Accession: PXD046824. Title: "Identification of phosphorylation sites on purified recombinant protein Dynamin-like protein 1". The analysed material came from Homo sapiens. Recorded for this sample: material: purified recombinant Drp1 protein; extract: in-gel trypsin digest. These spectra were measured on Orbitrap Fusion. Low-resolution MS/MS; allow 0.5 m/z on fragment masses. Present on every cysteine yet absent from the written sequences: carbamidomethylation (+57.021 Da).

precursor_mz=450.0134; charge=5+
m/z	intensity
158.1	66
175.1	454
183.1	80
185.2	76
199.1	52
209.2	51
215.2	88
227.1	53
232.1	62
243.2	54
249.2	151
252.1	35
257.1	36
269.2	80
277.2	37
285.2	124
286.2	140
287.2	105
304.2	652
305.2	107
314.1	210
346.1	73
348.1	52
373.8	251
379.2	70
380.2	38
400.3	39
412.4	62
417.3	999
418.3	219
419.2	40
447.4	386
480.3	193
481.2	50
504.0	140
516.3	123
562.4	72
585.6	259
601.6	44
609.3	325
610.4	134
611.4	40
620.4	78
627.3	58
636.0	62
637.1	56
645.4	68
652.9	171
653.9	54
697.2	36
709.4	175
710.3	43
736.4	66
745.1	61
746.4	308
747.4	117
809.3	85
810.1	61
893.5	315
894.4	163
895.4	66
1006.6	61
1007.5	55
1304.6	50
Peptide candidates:
1. VT(+79.97)VKAVHRS(+79.97)TNAIFEEER, tentative, 60%
2. VT(+79.97)VKAVHRST(+79.97)NAIFEEER, speculative, 35%
Too few site-determining ions to place the modification firmly.
Identified fragments under the best match: 158.1 y(1)-NH3, 175.1 y(1), 183.1 b(2)-H3PO4, 286.2 y(2)-H2O, 304.2 y(2), 447.4 y(7)²⁺, 480.3 a(4), 620.4 b(10)²⁺, 709.4 y(5), 710.3 y(5)+i, 893.5 y(7), 894.4 y(7)+i